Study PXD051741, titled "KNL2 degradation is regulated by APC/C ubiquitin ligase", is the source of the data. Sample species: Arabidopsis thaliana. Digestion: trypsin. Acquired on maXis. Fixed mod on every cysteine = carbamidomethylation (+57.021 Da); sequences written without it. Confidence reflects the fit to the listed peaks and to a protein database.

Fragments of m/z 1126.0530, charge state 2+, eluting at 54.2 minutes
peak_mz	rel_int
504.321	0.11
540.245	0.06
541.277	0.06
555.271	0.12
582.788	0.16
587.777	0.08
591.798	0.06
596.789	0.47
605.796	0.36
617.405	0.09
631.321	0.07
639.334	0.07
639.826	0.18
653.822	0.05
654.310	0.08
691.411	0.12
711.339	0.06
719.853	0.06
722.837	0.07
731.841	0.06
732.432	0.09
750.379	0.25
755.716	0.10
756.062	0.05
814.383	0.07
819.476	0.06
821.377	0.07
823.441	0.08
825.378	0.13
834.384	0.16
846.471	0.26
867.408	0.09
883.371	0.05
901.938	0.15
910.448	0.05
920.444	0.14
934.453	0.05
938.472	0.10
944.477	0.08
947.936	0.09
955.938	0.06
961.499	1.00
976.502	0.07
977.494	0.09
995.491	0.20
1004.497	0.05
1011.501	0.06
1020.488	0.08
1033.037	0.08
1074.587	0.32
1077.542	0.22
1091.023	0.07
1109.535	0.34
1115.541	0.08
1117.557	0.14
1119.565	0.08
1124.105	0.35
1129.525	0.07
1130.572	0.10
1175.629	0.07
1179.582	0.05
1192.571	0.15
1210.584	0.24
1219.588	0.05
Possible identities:
  YTDEALVAAAQLSHQYISDR (prob. 60%)
Peak identities:
934.45: b9
1115.54: b11-H2O
1117.56: precursor-NH3^2